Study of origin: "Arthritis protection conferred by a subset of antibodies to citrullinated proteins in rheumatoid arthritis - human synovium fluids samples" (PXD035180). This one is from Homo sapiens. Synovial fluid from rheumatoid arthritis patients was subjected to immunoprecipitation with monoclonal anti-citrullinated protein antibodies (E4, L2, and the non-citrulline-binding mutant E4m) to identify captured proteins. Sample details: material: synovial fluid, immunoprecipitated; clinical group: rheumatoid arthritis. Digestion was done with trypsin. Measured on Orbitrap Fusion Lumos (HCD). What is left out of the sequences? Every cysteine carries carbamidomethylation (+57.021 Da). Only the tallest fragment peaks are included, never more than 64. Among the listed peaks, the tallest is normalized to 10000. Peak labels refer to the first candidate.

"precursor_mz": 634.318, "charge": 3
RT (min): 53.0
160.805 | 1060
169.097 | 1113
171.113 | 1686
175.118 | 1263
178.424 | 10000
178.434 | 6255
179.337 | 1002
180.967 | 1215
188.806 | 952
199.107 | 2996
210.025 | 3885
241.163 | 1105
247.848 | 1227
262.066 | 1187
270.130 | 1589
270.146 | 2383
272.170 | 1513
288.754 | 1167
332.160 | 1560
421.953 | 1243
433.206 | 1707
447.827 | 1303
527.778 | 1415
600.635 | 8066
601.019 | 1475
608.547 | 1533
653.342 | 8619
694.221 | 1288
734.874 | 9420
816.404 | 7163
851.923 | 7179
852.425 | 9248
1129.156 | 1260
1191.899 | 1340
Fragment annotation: 175.12 [y1], 653.34 [y11^2+], 734.87 [y12^2+], 816.40 [y13^2+], 851.92 [y14^2+], 600.64 [y15^3+], 199.11 [b2], 270.15 [b3], 433.21 [b4], 171.11 [a2], 169.10 [int. PA], 332.16 [int. PAY], 852.43 [y14^2+ M+1]
Leading candidate: TPAYYPNAGLIKNYCR
ID confidence: good
Elemental formula: C86H129N23O24S | Calculated monoisotopic mass: 1899.9302 Da | Explained intensity: 59% | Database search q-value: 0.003 | Source protein: Apolipoprotein(a) (LPA, P08519) | Location: 975-990 | Organism: Homo sapiens